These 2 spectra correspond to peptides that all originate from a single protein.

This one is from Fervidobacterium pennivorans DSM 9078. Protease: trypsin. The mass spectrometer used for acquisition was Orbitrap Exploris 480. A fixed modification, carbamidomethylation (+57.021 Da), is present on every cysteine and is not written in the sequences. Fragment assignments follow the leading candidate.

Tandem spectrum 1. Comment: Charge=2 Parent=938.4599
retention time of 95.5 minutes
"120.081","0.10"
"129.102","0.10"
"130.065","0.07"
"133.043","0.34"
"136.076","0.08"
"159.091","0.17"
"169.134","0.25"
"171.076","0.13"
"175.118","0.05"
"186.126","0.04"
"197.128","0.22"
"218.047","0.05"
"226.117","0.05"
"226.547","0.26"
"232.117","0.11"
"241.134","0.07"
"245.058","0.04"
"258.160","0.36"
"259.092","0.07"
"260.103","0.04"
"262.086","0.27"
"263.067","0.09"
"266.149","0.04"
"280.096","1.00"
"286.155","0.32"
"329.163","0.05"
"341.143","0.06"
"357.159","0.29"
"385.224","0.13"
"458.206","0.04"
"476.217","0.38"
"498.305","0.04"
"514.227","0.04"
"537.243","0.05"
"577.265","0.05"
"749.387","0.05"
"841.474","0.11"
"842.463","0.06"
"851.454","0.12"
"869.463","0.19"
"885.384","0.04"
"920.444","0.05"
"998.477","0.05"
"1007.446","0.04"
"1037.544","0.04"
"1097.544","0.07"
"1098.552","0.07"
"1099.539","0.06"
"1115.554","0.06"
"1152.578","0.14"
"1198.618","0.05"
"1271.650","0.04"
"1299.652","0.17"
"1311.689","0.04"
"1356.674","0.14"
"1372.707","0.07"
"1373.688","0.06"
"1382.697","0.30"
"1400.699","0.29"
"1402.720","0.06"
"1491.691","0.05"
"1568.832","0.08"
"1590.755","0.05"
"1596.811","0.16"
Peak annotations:
- y2 +CT, 280.10
- y4 +PV, 476.22
- y5 +T, 577.27
- y9, 1007.45
- y13, 1491.69
- y14 +V, 1590.76
- b2 +WV, 286.16
- b3 +V, 385.22
- b4 +L, 498.31
- b7 +FSH, 869.46
- b9 +PA, 1037.54
- b10 +D, 1152.58
- b11 +F, 1299.65
- b12 +T, 1400.70
- b13^2 +P, 749.39
- b14 +V, 1596.81
- y2-H2O, 262.09
- y4-H2O, 458.21
- b7-H2O, 851.45
- b12-H2O, 1382.70
- a2, 258.16
- a7, 841.47
- a11, 1271.65
- a12, 1372.71
- a14, 1568.83
- internal-PV-CO, 169.13
- internal-PV, 197.13
- internal-VC, 260.10
- internal-PVC, 357.16
- F immonium, 120.08
- C(cam) immonium, 133.04
- W immonium, 159.09
Best match: WVVLFSHPADFTPVCT
ID confidence: 0.99

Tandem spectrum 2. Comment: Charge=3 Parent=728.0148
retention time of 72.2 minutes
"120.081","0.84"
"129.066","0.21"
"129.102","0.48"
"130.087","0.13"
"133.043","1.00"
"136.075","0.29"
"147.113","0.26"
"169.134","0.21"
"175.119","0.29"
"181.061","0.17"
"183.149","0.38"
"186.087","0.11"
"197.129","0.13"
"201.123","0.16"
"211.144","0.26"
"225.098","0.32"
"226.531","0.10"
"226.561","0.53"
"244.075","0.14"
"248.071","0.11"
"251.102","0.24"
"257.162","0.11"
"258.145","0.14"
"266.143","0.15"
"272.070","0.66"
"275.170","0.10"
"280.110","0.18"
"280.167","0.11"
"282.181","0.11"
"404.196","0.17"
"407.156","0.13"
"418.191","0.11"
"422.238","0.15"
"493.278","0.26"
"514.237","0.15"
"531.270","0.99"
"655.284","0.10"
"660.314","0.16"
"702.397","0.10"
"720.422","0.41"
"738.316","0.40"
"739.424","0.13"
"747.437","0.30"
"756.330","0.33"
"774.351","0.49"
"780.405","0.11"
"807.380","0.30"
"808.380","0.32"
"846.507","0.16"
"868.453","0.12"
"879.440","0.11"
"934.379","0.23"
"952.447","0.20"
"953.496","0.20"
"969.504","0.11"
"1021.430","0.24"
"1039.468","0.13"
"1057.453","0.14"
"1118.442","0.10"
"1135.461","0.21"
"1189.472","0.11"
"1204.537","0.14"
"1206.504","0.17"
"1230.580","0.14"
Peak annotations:
- y1 +K, 147.11
- y2 +Q, 275.17
- y3 +F, 422.24
- y4 +A, 493.28
- y6 +FV, 739.42
- y7 +E, 868.45
- y8 +T, 969.50
- y10 +CT, 1230.58
- b2 +SH, 225.10
- b6, 655.28
- b7 +T, 756.33
- b9 +PV, 952.45
- y1-H2O, 129.10
- y1-NH3, 130.09
- y2-H2O, 257.16
- y2-NH3, 258.15
- b7-H2O, 738.32
- b8-H2O^2, 418.19
- F immonium, 120.08
- C(cam) immonium, 133.04
Best match: SHPADFTPVCTTEFVAFQK
ID confidence: 0.99

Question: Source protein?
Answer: Peroxiredoxin (Ferpe_1805, H9UEB5).

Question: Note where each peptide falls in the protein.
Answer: WVVLFSHPADFTPVCT (32-47), SHPADFTPVCTTEFVAFQK (37-55).

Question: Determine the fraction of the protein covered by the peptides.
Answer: In residues: 24 of 212, or 11%.